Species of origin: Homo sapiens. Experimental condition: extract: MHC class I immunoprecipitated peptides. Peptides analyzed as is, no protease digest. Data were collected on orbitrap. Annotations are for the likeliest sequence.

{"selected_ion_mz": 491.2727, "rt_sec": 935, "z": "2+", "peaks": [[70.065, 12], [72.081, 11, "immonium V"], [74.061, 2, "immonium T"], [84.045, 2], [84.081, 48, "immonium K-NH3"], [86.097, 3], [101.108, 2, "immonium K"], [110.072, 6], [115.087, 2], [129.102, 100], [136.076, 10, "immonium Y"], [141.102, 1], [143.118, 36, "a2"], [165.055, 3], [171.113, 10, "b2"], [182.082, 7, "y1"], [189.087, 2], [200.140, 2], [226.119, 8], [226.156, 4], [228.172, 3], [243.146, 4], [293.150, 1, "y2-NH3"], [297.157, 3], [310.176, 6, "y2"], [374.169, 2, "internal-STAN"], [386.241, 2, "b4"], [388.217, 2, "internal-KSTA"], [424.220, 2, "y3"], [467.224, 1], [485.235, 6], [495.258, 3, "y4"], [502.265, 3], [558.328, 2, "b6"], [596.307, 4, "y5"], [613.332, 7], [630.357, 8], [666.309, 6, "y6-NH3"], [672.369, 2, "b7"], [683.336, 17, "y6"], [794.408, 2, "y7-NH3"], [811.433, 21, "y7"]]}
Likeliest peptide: AVKSTANKY
Confidence in the match: 99%
Close rivals: none found
Modified residues: none; Error: +1.8 ppm; Intensity explained: 53%; Bonds covered: 7 of 8; Protein match: Hepatoma-derived growth factor (HDGF, P51858); Organism: Homo sapiens; Measured neutral mass: 980.531 Da